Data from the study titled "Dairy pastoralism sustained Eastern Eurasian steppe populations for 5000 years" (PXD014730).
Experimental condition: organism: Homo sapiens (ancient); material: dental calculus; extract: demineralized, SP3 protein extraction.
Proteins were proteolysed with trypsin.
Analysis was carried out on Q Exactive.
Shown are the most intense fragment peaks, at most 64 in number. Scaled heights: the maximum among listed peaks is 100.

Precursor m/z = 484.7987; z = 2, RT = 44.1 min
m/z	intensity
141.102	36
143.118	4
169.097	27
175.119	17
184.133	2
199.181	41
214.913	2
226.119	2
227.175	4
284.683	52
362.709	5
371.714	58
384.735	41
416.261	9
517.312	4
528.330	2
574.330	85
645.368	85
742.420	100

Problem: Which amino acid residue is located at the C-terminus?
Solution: Residue: arginine (R).

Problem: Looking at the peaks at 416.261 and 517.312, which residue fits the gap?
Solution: gap=101.051; residue=threonine (T); residue mass=101.048

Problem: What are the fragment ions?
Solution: 141.102 = internal PA-CO; 169.097 = internal PA; 175.119 = y1+; 199.181 = a2+; 226.119 = internal PAG; 227.175 = b2+; 362.709 = y8-H2O++; 371.714 = y8++; 416.261 = y4+; 517.312 = y5+; 574.330 = y6+; 645.368 = y7+; 742.420 = y8+

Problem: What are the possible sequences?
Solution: {"LIPAGTGLAR": "99%"}

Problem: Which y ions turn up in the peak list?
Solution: y1, y4, y5, y6, y7 and y8.

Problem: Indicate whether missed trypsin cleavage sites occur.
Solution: No.